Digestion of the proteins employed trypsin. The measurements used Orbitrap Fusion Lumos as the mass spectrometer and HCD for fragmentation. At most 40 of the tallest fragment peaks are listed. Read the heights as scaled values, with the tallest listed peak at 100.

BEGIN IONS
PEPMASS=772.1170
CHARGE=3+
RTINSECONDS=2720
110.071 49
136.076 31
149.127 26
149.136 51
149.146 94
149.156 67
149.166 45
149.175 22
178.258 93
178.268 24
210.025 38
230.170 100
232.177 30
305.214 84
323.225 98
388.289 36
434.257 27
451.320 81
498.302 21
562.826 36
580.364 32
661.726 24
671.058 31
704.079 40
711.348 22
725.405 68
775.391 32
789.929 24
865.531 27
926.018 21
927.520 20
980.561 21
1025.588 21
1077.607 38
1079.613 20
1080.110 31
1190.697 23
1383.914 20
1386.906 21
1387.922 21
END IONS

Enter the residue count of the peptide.
The peptide has 12 residues.

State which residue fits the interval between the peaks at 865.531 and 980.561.
Gap of 115.030 observed, consistent with residue mass 115.027 for asparagine (N) with deamidation.

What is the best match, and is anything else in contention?
[TMTpro]-EK[TMTpro]EEPLN[Deamidated]EK[TMTpro]VVS (0.99)

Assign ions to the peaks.
intact tag at 305.21 | b1 at 434.26 | b3++ at 498.30 | b4++ at 562.83 | b7++ at 725.41 | b8++ at 789.93 | y5 at 865.53 | y6 at 980.56 | y8 at 1190.70

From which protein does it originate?
Mitochondrial inner membrane m-AAA protease component AFG3L2 (Afg3l2, Q8JZQ2), residues 791 to 802.

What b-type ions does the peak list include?
b1, b3, b4, b7 and b8.

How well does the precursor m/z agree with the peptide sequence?
theoretical_mz=772.1156; error=+1.8 ppm.

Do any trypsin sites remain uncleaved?
2 skipped, after K2 and K9.